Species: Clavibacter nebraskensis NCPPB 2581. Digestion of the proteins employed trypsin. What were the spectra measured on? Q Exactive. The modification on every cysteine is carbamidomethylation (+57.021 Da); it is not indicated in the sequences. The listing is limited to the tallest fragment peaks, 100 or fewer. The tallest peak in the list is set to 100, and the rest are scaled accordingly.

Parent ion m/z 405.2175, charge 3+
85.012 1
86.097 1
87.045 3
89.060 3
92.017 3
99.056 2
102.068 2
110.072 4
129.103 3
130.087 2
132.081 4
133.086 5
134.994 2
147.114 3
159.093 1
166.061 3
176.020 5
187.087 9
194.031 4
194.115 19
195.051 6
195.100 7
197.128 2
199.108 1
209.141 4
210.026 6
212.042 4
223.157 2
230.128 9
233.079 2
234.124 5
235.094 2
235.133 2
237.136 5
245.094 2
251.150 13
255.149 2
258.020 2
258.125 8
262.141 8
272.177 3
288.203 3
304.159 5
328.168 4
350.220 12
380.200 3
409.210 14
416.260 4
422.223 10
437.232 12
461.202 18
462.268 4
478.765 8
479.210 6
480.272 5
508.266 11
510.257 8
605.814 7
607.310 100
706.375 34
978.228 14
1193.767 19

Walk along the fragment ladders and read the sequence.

With a charge of 3+, the precursor at m/z 405.2175 amounts to 1212.631 Da as a neutral molecule.

Start at 19.018 (water plus a proton) and follow the y series from the C-terminus:
y1 147.114: +128.096 = K
y2 262.141: +115.027 = D
y3 409.210: +147.069 = F
y4 510.257: +101.047 = T
y5 607.310: +97.053 = P
y6 706.375: +99.065 = V
Whole peptide (MH+) minus the last y ion: 507.26 = residues left unassigned

Take a proton (1.007) as the start and read the b series from the N-terminus:
b2 258.125: +257.118 = a mass that would fit A + W, or E + K, or E + Q
b4 508.266: +250.141 = a mass that would fit H + L/I

Combined: {257.118}{250.141}VPTFDK. These steps give only the mass of each gap.

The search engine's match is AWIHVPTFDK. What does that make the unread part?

257.118 = AW (calculated 257.116)
250.141 = IH (calculated 250.143)
Peptide mass: 1212.629 Da (calculated).

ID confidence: very high
Fragment annotation:
mz,ion
86.097,L/I immonium
110.072,H immonium
129.103,y1-H2O
130.087,y1-NH3
147.114,y1
159.093,W immonium
197.128,int VP
199.108,int PT
209.141,int HV-CO
223.157,int IH-CO
230.128,a2
237.136,int HV
251.150,int IH
258.125,b2
262.141,y2
304.159,y5++
350.220,int IHV
409.210,y3
422.223,y7++
437.232,int WIH
461.202,int PTFD
478.765,y8++
480.272,a4
508.266,b4
510.257,y4
607.310,y5
706.375,y6